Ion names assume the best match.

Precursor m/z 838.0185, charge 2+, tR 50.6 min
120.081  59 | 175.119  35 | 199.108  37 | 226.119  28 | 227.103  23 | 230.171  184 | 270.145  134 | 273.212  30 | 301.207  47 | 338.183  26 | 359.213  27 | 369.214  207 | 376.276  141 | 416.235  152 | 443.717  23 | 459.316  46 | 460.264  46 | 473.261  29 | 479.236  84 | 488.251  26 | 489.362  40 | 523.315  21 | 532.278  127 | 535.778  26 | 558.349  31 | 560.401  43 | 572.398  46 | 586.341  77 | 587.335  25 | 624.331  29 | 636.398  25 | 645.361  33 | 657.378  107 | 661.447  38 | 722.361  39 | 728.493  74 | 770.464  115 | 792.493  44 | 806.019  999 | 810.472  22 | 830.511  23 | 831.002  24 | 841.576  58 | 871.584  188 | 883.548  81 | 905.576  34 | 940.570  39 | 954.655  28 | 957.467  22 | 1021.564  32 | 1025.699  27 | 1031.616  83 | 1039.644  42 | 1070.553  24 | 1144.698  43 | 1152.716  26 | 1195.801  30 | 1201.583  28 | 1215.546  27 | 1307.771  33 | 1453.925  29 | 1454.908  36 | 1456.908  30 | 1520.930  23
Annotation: 230.171 = intact tag, 273.212 = a1, 301.207 = b1, 376.276 = y1, 416.235 = b2, 459.316 = y2-64, 473.261 = b3, 523.315 = y2, 558.349 = a4, 572.398 = y3-64, 586.341 = b4, 636.398 = y3, 657.378 = b5, 728.493 = y5-64, 770.464 = b6, 792.493 = y5, 806.019 = precursor-64(2+), 841.576 = y6-64, 883.548 = b7, 905.576 = y6, 940.570 = b8, 954.655 = y7-64, 1025.699 = y8-64, 1039.644 = b9, 1152.716 = b10, 1195.801 = y10-64
Leading candidate: (+229.16)-ADGLAIIGVLM(+15.99)K(+229.16) (firm, 99%)
Mods: a TMT 6/10/11-plex tag on the N-terminus, oxidation on M11 and a TMT 6/10/11-plex tag on K12
Formula: C70[13C]8H137N15[15N]2O20S
Monoisotopic mass: 1674.0156 Da
Error: +4.1 ppm
Matched intensity: 58%
Bonds covered: 11 of 11
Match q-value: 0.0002
Measured neutral mass: 1674.022 Da
Order taken from the database: none

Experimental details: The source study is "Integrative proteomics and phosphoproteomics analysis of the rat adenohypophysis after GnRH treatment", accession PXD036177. Sample species: Rattus norvegicus. Sample conditions: material: adenohypophysis; multiplexed conditions: negative control and GnRH (gonadorelin) treated. The peptides result from digestion with trypsin. Peptides were fragmented with HCD and the spectra were recorded on Q Exactive HF.